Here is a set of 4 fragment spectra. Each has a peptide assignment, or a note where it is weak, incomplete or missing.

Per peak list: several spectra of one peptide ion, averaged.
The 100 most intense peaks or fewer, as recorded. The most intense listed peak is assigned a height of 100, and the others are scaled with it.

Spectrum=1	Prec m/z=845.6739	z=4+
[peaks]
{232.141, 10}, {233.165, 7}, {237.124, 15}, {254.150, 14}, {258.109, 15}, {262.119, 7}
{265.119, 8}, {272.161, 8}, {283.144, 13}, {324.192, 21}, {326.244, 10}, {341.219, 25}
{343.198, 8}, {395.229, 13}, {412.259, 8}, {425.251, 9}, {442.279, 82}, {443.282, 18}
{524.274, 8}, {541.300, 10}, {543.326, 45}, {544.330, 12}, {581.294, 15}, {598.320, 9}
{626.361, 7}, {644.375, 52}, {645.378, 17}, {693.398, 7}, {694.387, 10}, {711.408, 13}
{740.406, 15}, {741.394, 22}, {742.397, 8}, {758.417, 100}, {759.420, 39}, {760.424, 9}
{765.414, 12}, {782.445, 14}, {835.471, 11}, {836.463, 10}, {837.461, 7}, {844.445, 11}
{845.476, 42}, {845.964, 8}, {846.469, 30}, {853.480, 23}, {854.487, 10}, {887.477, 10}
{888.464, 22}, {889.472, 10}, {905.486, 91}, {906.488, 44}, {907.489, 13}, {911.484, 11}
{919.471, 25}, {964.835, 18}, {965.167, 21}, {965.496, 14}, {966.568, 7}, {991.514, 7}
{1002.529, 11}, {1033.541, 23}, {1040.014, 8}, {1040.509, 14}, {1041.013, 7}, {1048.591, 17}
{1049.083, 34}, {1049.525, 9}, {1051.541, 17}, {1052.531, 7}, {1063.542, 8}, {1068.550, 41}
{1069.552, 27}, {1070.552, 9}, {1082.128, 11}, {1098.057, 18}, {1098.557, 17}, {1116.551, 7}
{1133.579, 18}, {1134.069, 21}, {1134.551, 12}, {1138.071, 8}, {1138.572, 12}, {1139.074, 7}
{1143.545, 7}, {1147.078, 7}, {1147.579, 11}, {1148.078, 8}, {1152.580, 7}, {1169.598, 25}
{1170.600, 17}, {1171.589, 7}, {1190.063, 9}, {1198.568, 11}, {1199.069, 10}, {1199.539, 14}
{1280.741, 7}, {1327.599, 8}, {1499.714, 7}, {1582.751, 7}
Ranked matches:
* QLVAEGIAAIQC(cam)GAFHN(deam)TTGGLTYFNTTPLGR, probability 99%
Modified residues: carbamidomethylation on C12 and deamidation on N17
Peak assignments: y2 at 232.14, TY-CO internal at 237.12, GLT-H2O internal at 254.15, AEG internal at 258.11, FN internal at 262.12, TY internal at 265.12, GLT internal at 272.16, b3-NH3 at 324.19, b3 at 341.22, b4-NH3 at 395.23, b4 at 412.26, y4-NH3 at 425.25, y4 at 442.28, y4 iso1 at 443.28, b5-NH3 at 524.27, b5 at 541.30, y5 at 543.33, y5 iso1 at 544.33, b6-NH3 at 581.29, b6 at 598.32, y6-H2O at 626.36, y6 at 644.38, y6 iso1 at 645.38, b7-H2O at 693.40, b7 at 711.41, y7-H2O at 740.41, y7-NH3 at 741.39, y7-NH3 iso1 at 742.40, y7 at 758.42, y7 iso1 at 759.42, y7 iso2 at 760.42, b8-NH3 at 765.41, b8 at 782.45, b9-H2O at 835.47, b9-H2O iso1 at 836.46, b9-H2O iso2 at 837.46, b9 at 853.48, b9 iso1 at 854.49, y8-H2O at 887.48, y8-NH3 at 888.46, y8-NH3 iso1 at 889.47, y8 at 905.49, y8 iso1 at 906.49, y8 iso2 at 907.49, b10 at 966.57, b21-H2O^2 at 1040.51, b21-H2O^2 iso1 at 1041.01, y9 at 1068.55, y9 iso1 at 1069.55, y9 iso2 at 1070.55, b23-H2O^2 at 1147.58, b23-H2O^2 iso1 at 1148.08, y10-NH3 at 1152.58, y10 at 1169.60, y10 iso1 at 1170.60, y10 iso2 at 1171.59, y22-H2O^2 at 1198.57, y22-H2O^2 iso1 at 1199.07

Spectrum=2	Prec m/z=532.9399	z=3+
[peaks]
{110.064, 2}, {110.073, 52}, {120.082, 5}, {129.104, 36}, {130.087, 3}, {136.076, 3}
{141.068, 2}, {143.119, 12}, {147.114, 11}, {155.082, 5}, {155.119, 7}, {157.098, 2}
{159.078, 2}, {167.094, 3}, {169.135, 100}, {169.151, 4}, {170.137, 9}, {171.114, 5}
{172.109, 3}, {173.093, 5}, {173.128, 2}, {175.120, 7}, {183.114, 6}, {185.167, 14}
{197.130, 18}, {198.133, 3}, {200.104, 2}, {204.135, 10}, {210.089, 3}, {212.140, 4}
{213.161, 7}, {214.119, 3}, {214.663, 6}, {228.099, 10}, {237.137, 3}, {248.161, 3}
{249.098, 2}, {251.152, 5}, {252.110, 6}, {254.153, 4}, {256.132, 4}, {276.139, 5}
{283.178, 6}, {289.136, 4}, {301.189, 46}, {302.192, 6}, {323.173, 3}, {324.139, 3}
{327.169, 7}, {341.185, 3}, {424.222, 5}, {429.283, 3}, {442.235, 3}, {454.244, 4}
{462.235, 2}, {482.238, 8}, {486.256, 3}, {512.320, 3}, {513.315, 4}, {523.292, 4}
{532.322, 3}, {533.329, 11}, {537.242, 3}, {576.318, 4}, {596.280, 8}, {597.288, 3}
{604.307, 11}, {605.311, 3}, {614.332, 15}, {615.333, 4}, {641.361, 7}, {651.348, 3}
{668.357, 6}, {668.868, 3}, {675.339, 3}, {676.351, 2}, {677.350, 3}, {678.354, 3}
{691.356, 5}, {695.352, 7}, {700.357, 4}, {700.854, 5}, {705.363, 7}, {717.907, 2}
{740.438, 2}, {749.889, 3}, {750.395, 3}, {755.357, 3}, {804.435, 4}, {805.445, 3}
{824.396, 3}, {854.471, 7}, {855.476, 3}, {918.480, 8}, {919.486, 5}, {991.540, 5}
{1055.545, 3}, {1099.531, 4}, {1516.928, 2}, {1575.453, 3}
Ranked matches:
* PVGSTVHN(deam)VEM(ox)KPGK, probability 99%
Modified residues: deamidation on N8 and oxidation on M11
Peak assignments: immonium H at 110.07, y1-H2O at 129.10, y1-NH3 at 130.09, y1 at 147.11, PG internal at 155.08, VG internal at 157.10, a2 at 169.14, a2 iso1 at 170.14, b2 at 197.13, b2 iso1 at 198.13, y2 at 204.14, VH internal at 237.14, b3 at 254.15, M(ox)K internal at 276.14, y3-H2O at 283.18, y3 at 301.19, y3 iso1 at 302.19, b4-H2O at 323.17, b4 at 341.19, b5-H2O at 424.22, y4 at 429.28, b5 at 442.24, y5-CH4SO at 512.32, b6-H2O at 523.29, y5 at 576.32, y6-CH4SO at 641.36, b7 at 678.35, y13^2 at 700.85, y6 at 705.36, y7-CH4SO at 740.44, y7 at 804.44, y7 iso1 at 805.45

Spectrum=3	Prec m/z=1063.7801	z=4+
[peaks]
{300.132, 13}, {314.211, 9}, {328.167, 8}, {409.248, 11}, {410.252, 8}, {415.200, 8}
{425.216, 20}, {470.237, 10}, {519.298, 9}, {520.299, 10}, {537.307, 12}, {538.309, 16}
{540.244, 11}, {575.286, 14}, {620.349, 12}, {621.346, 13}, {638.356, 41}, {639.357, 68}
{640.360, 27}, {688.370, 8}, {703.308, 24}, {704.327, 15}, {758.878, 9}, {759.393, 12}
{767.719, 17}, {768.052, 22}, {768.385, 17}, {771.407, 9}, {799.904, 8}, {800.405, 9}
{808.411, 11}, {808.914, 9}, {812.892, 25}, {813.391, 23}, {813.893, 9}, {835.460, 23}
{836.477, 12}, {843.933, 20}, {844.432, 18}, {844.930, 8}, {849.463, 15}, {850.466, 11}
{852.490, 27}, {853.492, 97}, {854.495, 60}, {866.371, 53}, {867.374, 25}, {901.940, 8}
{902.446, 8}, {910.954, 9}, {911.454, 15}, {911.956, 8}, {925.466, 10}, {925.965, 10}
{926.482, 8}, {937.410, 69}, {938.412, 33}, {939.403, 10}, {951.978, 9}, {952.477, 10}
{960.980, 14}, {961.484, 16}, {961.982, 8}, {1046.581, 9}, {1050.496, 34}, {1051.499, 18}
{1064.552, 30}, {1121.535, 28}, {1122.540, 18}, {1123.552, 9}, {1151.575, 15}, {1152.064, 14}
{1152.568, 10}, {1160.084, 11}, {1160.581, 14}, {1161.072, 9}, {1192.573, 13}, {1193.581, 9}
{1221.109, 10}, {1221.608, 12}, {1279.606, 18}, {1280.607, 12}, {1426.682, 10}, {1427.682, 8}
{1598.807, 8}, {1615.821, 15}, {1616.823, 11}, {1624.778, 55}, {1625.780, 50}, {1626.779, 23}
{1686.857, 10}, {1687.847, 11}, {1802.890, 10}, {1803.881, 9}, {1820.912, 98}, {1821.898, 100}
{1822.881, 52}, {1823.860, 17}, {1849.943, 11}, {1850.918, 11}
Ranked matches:
* QIADDYQQALRDVVAYAVQNGIPVPTFSAAIAYYDSYR, probability 98%
Modified residues: none
Peak assignments: QNG internal at 300.13, QQA internal at 328.17, y3 at 425.22, y4 at 540.24, PTFSAA internal at 575.29, y5 at 703.31, b13^2 at 758.88, b13^2 iso1 at 759.39, b14-NH3^2 at 799.90, b14-NH3^2 iso1 at 800.41, b14^2 at 808.41, b14^2 iso1 at 808.91, y14^2 at 812.89, y14^2 iso1 at 813.39, y14^2 iso2 at 813.89, b15^2 at 843.93, b15^2 iso1 at 844.43, b15^2 iso2 at 844.93, y6 at 866.37, y6 iso1 at 867.37, y16-H2O^2 at 901.94, y16-H2O^2 iso1 at 902.45, y16^2 at 910.95, y16^2 iso1 at 911.45, y16^2 iso2 at 911.96, b16^2 at 925.47, b16^2 iso1 at 925.97, b16^2 iso2 at 926.48, y7 at 937.41, y7 iso1 at 938.41, y7 iso2 at 939.40, b17-H2O^2 at 951.98, b17-H2O^2 iso1 at 952.48, b17^2 at 960.98, b17^2 iso1 at 961.48, b17^2 iso2 at 961.98, y8 at 1050.50, y8 iso1 at 1051.50, y9 at 1121.54, y9 iso1 at 1122.54, y9 iso2 at 1123.55, b21-NH3^2 at 1151.58, b21-NH3^2 iso1 at 1152.06, b21-NH3^2 iso2 at 1152.57, b21^2 at 1160.08, b21^2 iso1 at 1160.58, b21^2 iso2 at 1161.07, y10 at 1192.57, y10 iso1 at 1193.58, y11 at 1279.61, y11 iso1 at 1280.61, y12 at 1426.68, y12 iso1 at 1427.68, b14-NH3 at 1598.81, b14 at 1615.82, b14 iso1 at 1616.82, y14 at 1624.78, y14 iso1 at 1625.78, y14 iso2 at 1626.78, b15 at 1686.86, b15 iso1 at 1687.85, y16-H2O at 1802.89, y16-H2O iso1 at 1803.88, y16 at 1820.91, y16 iso1 at 1821.90, y16 iso2 at 1822.88, y16 iso3 at 1823.86

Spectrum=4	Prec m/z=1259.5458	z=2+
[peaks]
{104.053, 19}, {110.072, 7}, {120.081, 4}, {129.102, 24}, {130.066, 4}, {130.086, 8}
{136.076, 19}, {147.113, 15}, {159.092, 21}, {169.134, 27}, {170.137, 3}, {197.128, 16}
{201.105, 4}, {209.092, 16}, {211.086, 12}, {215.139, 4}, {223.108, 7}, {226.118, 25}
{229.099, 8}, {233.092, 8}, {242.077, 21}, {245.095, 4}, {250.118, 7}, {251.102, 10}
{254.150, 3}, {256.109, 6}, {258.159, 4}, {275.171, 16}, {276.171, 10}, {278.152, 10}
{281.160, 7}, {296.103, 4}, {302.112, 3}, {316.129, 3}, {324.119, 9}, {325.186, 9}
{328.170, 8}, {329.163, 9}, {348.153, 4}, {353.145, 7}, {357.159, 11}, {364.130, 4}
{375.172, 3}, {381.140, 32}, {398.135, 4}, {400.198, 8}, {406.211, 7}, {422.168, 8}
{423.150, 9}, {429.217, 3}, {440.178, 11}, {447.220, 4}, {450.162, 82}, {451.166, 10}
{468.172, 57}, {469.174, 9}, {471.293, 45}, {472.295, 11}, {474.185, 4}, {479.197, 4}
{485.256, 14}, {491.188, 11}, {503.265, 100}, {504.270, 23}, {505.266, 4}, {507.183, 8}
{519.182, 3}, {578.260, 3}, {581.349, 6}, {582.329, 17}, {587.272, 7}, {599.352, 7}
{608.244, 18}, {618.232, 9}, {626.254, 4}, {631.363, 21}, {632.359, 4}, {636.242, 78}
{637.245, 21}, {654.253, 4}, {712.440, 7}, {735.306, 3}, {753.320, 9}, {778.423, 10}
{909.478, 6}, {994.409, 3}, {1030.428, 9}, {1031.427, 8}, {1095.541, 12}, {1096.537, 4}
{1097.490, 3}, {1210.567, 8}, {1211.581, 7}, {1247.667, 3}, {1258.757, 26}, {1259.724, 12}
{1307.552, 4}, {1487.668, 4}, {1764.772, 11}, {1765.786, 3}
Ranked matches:
* Q(pyro)PDGSWVN(deam)YNYDWMFKPGAMK, probability 65%
* Q(pyro)PDGSWVNYN(deam)YDWMFKPGAMK, probability 35%
These differ only in where the modification sits.
Peak assignments, assuming the first: immonium M at 104.05, immonium F at 120.08, y1-H2O at 129.10, y1-NH3 at 130.09, immonium Y at 136.08, y1 at 147.11, immonium W at 159.09, b2 at 209.09, PGA internal at 226.12, FK internal at 276.17, y2 at 278.15, DW internal at 302.11, b3 at 324.12, a4 at 353.15, PGAM internal at 357.16, b4 at 381.14, y4 at 406.21, a5 at 440.18, b5-H2O at 450.16, b5-H2O iso1 at 451.17, b5 at 468.17, b5 iso1 at 469.17, y5 at 503.27, MFKP internal at 504.27, MFKP internal iso1 at 505.27, a6 at 626.25, y6 at 631.36, y6 iso1 at 632.36, b6-H2O at 636.24, b6-H2O iso1 at 637.25, b6 at 654.25, b7-H2O at 735.31, b7 at 753.32, y7 at 778.42, y8 at 909.48, y9 at 1095.54, y9 iso1 at 1096.54, y10 at 1210.57, y10 iso1 at 1211.58, y12 at 1487.67

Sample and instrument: This one is from Escherichia coli. The technique used to fragment the peptides was HCD.